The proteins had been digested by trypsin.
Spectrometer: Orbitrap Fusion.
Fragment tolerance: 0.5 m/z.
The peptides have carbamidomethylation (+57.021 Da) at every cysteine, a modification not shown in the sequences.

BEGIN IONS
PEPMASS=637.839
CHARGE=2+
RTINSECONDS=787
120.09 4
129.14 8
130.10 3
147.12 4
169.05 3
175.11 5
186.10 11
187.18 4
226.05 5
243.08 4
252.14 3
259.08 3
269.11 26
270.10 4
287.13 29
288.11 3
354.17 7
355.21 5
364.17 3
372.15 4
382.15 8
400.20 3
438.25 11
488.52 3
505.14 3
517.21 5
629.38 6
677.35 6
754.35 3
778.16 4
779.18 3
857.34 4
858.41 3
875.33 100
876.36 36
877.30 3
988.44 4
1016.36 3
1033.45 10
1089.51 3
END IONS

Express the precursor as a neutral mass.
Result 1273.663 Da; calc: (m/z − 1.00728) × 2.

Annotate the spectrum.
y1 +R 175.11 | y4 +TQT 505.14 | y6 +TA 677.35 | y8 +PT 875.33 | y8++ 438.25 | y9 +L 988.44 | y10 +T 1089.51 | b2 +AN 186.10 | b3 +T 287.13 | b4 +L 400.20 | y8-H2O 857.34 | b2-NH3 169.05 | b3-H2O 269.11 | b4-H2O 382.15 | a4 372.15 | y8 13C 876.36

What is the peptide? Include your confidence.
* ANTLPTTATQTR - 99%

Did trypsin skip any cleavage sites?
Missed cleavages: none.